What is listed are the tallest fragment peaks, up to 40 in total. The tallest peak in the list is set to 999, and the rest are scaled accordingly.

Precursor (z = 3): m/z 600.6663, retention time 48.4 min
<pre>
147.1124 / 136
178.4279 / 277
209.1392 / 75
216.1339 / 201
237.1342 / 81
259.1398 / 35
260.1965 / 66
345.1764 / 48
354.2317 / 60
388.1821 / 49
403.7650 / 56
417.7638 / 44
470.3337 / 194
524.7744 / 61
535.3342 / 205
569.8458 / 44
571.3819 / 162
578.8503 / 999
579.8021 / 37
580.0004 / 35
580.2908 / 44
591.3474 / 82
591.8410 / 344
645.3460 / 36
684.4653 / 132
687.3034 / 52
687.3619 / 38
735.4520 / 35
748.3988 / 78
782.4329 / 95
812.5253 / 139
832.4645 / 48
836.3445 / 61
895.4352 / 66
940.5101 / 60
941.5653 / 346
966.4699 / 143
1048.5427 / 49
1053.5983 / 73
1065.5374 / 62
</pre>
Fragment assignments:
y8 966.4699
y1 147.1124
y14++ 782.4329
b2 237.1342
y6 748.3988
a2 209.1392
y7 895.4352
y9 1065.5374
b8++ 417.7638
b7 735.4520
Best match: HVGSKLIVAM(+15.99)SSWLQK 0.90
PTMs: oxidation on M10
Calculated monoisotopic mass: 1798.9764 Da
Precursor mass error: +0.4 ppm
Bond coverage: 6 of 15
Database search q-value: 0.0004
Protein match: Apolipoprotein B-100 (APOB, P04114)
Organism: Homo sapiens

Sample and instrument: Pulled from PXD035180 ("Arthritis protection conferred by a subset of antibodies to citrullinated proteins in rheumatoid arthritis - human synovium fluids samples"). Species: Homo sapiens. Recorded for this sample: material: synovial fluid, immunoprecipitated; clinical group: rheumatoid arthritis. The peptides result from digestion with trypsin. Tandem mass spectra were obtained on Orbitrap Fusion Lumos by means of HCD fragmentation.